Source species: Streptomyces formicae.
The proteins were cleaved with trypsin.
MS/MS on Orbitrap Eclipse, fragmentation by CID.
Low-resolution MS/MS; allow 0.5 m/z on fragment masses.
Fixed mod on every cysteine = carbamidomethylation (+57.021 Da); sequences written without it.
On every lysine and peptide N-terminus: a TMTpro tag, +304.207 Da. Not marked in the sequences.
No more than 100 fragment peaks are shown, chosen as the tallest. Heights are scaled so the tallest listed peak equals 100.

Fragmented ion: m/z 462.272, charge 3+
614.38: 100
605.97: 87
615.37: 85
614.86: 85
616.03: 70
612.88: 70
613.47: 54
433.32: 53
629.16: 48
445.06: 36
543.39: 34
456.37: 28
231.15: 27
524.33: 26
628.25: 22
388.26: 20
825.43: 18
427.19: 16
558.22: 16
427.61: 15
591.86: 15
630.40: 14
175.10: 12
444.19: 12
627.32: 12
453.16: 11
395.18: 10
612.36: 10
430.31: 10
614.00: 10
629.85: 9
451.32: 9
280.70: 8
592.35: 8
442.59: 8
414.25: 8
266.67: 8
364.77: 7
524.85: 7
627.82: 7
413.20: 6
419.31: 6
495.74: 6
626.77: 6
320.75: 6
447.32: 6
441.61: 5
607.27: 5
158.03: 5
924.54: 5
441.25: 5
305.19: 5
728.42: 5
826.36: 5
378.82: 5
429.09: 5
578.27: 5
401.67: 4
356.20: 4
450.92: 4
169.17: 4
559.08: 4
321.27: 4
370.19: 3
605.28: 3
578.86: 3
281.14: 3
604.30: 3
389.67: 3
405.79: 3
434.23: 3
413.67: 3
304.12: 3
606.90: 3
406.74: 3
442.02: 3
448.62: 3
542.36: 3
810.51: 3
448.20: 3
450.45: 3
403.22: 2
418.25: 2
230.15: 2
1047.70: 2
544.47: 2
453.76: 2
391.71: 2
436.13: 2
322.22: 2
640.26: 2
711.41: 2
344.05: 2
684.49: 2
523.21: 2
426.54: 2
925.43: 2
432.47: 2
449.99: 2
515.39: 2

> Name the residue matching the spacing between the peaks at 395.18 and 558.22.
The separation is 163.04, consistent with tyrosine (Y) at residue mass 163.06.

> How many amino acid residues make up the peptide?
Length: 9 residues.

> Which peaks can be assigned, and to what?
y1 +R 175.10, y3 +GY 395.18, y4 +Y 558.22, y5 +A 629.16, y6 +V 728.42, y6²⁺ 364.77, y7 +P 825.43, y7²⁺ 413.20, y8 +V 924.54, b1²⁺ +R 231.15, b2²⁺ +V 280.70, b7 1047.70, b7²⁺ 524.33, b8²⁺ +Y 605.97, b2-H2O 542.36, b2-NH3 543.39, a1 433.32, prec-H2O³⁺ 456.37, b2-NH3 M+1 544.47, y4 M+1 559.08, y7 M+1 826.36, y8 M+1 925.43

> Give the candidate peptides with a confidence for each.
RVPVAYGYR (99%)

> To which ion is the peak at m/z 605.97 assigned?
The identity of the m/z 605.97 peak is b8²⁺: the first 8 residues (RVPVAYGY), charge 2+.

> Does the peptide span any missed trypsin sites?
Yes, 1: after R1.

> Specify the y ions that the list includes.
y1, y3, y4, y5, y6, y7 and y8.